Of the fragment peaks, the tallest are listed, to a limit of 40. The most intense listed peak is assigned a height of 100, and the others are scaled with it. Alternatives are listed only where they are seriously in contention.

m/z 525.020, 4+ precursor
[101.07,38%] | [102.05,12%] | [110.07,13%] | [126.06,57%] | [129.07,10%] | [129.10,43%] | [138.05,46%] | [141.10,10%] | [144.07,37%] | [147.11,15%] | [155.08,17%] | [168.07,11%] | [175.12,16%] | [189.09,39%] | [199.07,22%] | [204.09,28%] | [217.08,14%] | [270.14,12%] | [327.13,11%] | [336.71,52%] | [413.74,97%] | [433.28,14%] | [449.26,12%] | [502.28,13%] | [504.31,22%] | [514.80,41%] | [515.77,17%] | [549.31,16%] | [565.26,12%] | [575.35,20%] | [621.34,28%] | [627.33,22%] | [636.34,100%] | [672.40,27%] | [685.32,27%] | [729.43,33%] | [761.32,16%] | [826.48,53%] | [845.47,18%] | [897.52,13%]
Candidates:
1. DTQAEKQEQAAAPGPAATK[Carbamidomethyl]K | 0.75
2. anything else | 0.25
Fragment annotation:
413.74	y8++
826.48	y8
336.71	y6++
129.10	y1-H2O
189.09	a2
101.07	imm(Q)
729.43	y7
672.40	y6
504.31	y4
199.07	b2-H2O
575.35	y5
155.08	PG internal
147.11	y1
433.28	y3
217.08	b2
897.52	y9
102.05	imm(E)
449.26	y9++
565.26	b10++
327.13	b3-H2O

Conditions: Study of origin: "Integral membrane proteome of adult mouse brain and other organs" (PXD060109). The sample originates from Mus musculus. Sample conditions: genotype: wild type; material: forebrain; extract: integral membrane fraction (carbonate-extracted); time: adult. The peptides come from proteins digested with trypsin.